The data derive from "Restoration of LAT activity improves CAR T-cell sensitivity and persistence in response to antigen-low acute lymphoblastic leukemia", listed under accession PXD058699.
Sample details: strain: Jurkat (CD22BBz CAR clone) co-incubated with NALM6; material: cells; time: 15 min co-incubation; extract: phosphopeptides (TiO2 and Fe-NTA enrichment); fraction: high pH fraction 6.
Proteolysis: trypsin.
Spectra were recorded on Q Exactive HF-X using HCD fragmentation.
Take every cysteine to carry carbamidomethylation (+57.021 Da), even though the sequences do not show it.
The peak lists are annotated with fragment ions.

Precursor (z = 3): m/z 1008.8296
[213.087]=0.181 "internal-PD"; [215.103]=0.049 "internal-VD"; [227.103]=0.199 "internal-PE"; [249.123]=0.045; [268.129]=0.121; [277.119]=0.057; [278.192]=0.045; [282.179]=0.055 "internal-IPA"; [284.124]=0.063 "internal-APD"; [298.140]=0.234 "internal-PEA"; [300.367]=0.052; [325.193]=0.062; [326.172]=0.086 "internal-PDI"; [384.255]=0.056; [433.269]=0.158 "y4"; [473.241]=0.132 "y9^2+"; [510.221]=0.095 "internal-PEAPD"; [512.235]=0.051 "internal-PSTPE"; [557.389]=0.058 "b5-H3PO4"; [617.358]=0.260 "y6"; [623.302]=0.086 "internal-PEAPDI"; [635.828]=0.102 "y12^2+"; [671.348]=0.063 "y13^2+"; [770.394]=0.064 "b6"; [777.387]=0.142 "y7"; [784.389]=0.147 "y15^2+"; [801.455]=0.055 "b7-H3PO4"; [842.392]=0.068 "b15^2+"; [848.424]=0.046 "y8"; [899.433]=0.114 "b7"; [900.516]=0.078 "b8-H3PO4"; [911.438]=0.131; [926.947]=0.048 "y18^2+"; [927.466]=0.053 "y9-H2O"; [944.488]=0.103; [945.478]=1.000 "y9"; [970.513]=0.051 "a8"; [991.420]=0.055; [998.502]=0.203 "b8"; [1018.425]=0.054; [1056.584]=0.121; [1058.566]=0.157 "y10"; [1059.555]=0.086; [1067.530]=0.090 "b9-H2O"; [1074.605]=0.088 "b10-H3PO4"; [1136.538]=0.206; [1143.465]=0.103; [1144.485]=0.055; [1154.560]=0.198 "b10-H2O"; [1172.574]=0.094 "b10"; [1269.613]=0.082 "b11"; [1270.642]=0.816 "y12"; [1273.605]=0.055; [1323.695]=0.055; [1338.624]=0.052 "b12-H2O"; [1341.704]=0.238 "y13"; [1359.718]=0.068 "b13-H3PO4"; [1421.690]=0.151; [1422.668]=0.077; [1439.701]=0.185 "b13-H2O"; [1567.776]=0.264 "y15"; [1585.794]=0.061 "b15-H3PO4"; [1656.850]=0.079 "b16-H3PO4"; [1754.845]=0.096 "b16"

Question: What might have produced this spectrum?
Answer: LR[Label:13C(6)]LS[Phospho]VDEVSSPSTPEAPDIPACPSPGQK[Label:2H(4)]
Confidence: 0.99

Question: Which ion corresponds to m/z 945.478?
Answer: At m/z 945.478: y9, corresponding to the last 9 residues (PACPSPGQK), charge 1+.